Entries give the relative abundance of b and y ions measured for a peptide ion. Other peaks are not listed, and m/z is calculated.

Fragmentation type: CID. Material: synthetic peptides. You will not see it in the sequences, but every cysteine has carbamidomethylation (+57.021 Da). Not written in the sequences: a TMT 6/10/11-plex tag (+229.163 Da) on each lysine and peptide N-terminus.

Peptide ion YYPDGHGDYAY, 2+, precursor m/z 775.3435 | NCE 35
Peak: 393.234, Intensity: 3 b(1)
Peak: 481.732, Intensity: 6 b(6)^2
Peak: 510.243, Intensity: 6 b(7)^2
Peak: 556.297, Intensity: 8 b(2)
Peak: 567.756, Intensity: 56 b(8)^2
Peak: 649.288, Intensity: 75 b(9)^2
Peak: 684.807, Intensity: 100 b(10)^2
Peak: 725.289, Intensity: 2 y(6)
Peak: 768.377, Intensity: 13 b(4)
Peak: 782.310, Intensity: 3 y(7)
Peak: 825.398, Intensity: 7 b(5)
Peak: 962.457, Intensity: 11 b(6)
Peak: 994.390, Intensity: 5 y(9)
Peak: 1019.478, Intensity: 2 b(7)
Peak: 1134.505, Intensity: 3 b(8)
Peak: 1157.453, Intensity: 1 y(10)

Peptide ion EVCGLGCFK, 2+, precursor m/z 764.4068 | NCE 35
Peak: 359.213, Intensity: 100 b(1)
Peak: 376.276, Intensity: 53 y(1)
Peak: 427.244, Intensity: 2 y(5)^2
Peak: 455.755, Intensity: 2 y(6)^2
Peak: 458.281, Intensity: 56 b(2)
Peak: 523.344, Intensity: 39 y(2)
Peak: 585.304, Intensity: 6 y(8)^2
Peak: 618.312, Intensity: 50 b(3)
Peak: 675.333, Intensity: 56 b(4)
Peak: 683.375, Intensity: 39 y(3)
Peak: 740.396, Intensity: 98 y(4)
Peak: 788.417, Intensity: 56 b(5)
Peak: 845.439, Intensity: 17 b(6)
Peak: 853.480, Intensity: 22 y(5)
Peak: 910.502, Intensity: 52 y(6)
Peak: 1005.469, Intensity: 20 b(7)
Peak: 1070.532, Intensity: 75 y(7)
Peak: 1152.538, Intensity: 34 b(8)
Peak: 1169.601, Intensity: 47 y(8)

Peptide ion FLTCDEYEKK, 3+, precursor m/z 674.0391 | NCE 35
Peak: 367.270, Intensity: 16 y(2)^2
Peak: 376.276, Intensity: 8 y(1)
Peak: 377.239, Intensity: 14 b(1)
Peak: 431.792, Intensity: 4 y(3)^2
Peak: 490.323, Intensity: 10 b(2)
Peak: 513.323, Intensity: 29 y(4)^2
Peak: 577.845, Intensity: 100 y(5)^2
Peak: 591.370, Intensity: 5 b(3)
Peak: 635.358, Intensity: 6 y(6)^2
Peak: 715.374, Intensity: 9 y(7)^2
Peak: 733.534, Intensity: 6 y(2)
Peak: 751.401, Intensity: 3 b(4)
Peak: 765.897, Intensity: 25 y(8)^2
Peak: 822.921, Intensity: 40 b(9)^2
Peak: 862.576, Intensity: 3 y(3)
Peak: 866.428, Intensity: 45 b(5)
Peak: 995.471, Intensity: 11 b(6)
Peak: 1025.640, Intensity: 2 y(4)
Peak: 1154.682, Intensity: 2 y(5)
Peak: 1158.534, Intensity: 2 b(7)
Peak: 1287.576, Intensity: 6 b(8)

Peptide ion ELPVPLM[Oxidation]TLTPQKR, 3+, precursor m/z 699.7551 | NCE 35
Peak: 359.213, Intensity: 67 b(1)
Peak: 472.297, Intensity: 67 b(2)
Peak: 668.418, Intensity: 100 b(4)
Peak: 715.424, Intensity: 33 y(10)^2
Peak: 757.488, Intensity: 33 y(4)
Peak: 813.484, Intensity: 100 y(12)^2
Peak: 870.026, Intensity: 33 y(13)^2
Peak: 971.620, Intensity: 67 y(6)

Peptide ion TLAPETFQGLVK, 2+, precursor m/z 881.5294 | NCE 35
Peak: 331.218, Intensity: 15 b(1)
Peak: 376.276, Intensity: 19 y(1)
Peak: 444.302, Intensity: 34 b(2)
Peak: 475.344, Intensity: 11 y(2)
Peak: 515.339, Intensity: 57 b(3)
Peak: 588.428, Intensity: 5 y(3)
Peak: 624.363, Intensity: 3 y(9)^2
Peak: 645.450, Intensity: 17 y(4)
Peak: 741.434, Intensity: 10 b(5)
Peak: 773.508, Intensity: 9 y(5)
Peak: 842.482, Intensity: 6 b(6)
Peak: 920.577, Intensity: 8 y(6)
Peak: 989.551, Intensity: 5 b(7)
Peak: 1021.624, Intensity: 13 y(7)
Peak: 1117.609, Intensity: 9 b(8)
Peak: 1150.667, Intensity: 3 y(8)
Peak: 1174.631, Intensity: 4 b(9)
Peak: 1247.720, Intensity: 100 y(9)
Peak: 1287.715, Intensity: 11 b(10)
Peak: 1318.757, Intensity: 23 y(10)
Peak: 1386.783, Intensity: 16 b(11)
Peak: 1431.841, Intensity: 10 y(11)

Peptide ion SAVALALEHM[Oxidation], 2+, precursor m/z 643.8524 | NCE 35
Peak: 303.112, Intensity: 20 y(2)
Peak: 317.202, Intensity: 1 b(1)
Peak: 388.239, Intensity: 3 b(2)
Peak: 432.155, Intensity: 6 y(3)
Peak: 487.308, Intensity: 8 b(3)
Peak: 545.239, Intensity: 8 y(4)
Peak: 558.345, Intensity: 14 b(4)
Peak: 561.329, Intensity: 100 b(9)^2
Peak: 616.276, Intensity: 13 y(5)
Peak: 671.429, Intensity: 22 b(5)
Peak: 729.360, Intensity: 3 y(6)
Peak: 742.466, Intensity: 41 b(6)
Peak: 800.397, Intensity: 4 y(7)
Peak: 855.550, Intensity: 34 b(7)
Peak: 899.466, Intensity: 1 y(8)
Peak: 970.503, Intensity: 1 y(9)
Peak: 984.593, Intensity: 94 b(8)
Peak: 1121.652, Intensity: 3 b(9)

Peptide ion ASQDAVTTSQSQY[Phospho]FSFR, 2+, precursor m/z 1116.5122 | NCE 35
Peak: 322.187, Intensity: 1 y(2)
Peak: 388.239, Intensity: 4 b(2)
Peak: 409.219, Intensity: 2 y(3)
Peak: 516.298, Intensity: 11 b(3)
Peak: 556.288, Intensity: 9 y(4)
Peak: 571.737, Intensity: 1 y(8)^2
Peak: 615.253, Intensity: 2 y(9)^2
Peak: 631.325, Intensity: 100 b(4)
Peak: 665.777, Intensity: 2 y(10)^2
Peak: 702.362, Intensity: 28 b(5)
Peak: 716.301, Intensity: 7 y(11)^2
Peak: 799.317, Intensity: 10 y(5)
Peak: 801.430, Intensity: 43 b(6)
Peak: 858.867, Intensity: 4 y(14)^2
Peak: 902.478, Intensity: 23 b(7)
Peak: 922.896, Intensity: 4 y(15)^2
Peak: 927.376, Intensity: 5 y(6)
Peak: 966.412, Intensity: 6 y(16)^2
Peak: 1003.526, Intensity: 22 b(8)
Peak: 1014.408, Intensity: 28 y(7)
Peak: 1090.558, Intensity: 9 b(9)
Peak: 1142.467, Intensity: 6 y(8)
Peak: 1218.616, Intensity: 14 b(10)
Peak: 1229.499, Intensity: 31 y(9)
Peak: 1305.648, Intensity: 5 b(11)
Peak: 1330.546, Intensity: 19 y(10)
Peak: 1431.594, Intensity: 39 y(11)
Peak: 1433.707, Intensity: 8 b(12)
Peak: 1530.662, Intensity: 9 y(12)
Peak: 1601.700, Intensity: 58 y(13)
Peak: 1676.737, Intensity: 5 b(13)
Peak: 1716.727, Intensity: 6 y(14)
Peak: 1823.805, Intensity: 3 b(14)
Peak: 1931.817, Intensity: 7 y(16)

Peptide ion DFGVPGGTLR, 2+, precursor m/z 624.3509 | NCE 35
Peak: 288.203, Intensity: 2 y(2)
Peak: 345.197, Intensity: 47 b(1)
Peak: 446.272, Intensity: 2 y(4)
Peak: 492.266, Intensity: 16 b(2)
Peak: 503.294, Intensity: 4 y(5)
Peak: 549.287, Intensity: 40 b(3)
Peak: 600.346, Intensity: 66 y(6)
Peak: 648.355, Intensity: 100 b(4)
Peak: 699.415, Intensity: 5 y(7)
Peak: 745.408, Intensity: 2 b(5)
Peak: 756.436, Intensity: 22 y(8)
Peak: 802.430, Intensity: 6 b(6)
Peak: 859.451, Intensity: 11 b(7)
Peak: 903.505, Intensity: 45 y(9)
Peak: 960.499, Intensity: 11 b(8)
Peak: 1073.583, Intensity: 13 b(9)

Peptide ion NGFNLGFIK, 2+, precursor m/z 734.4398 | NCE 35
Peak: 344.213, Intensity: 22 b(1)
Peak: 376.276, Intensity: 94 y(1)
Peak: 401.235, Intensity: 19 b(2)
Peak: 489.360, Intensity: 41 y(2)
Peak: 548.303, Intensity: 31 b(3)
Peak: 636.428, Intensity: 28 y(3)
Peak: 662.346, Intensity: 66 b(4)
Peak: 693.450, Intensity: 100 y(4)
Peak: 775.430, Intensity: 53 b(5)
Peak: 806.534, Intensity: 41 y(5)
Peak: 832.451, Intensity: 34 b(6)
Peak: 920.577, Intensity: 47 y(6)
Peak: 979.520, Intensity: 66 b(7)
Peak: 1067.645, Intensity: 16 y(7)
Peak: 1092.604, Intensity: 53 b(8)
Peak: 1124.667, Intensity: 41 y(8)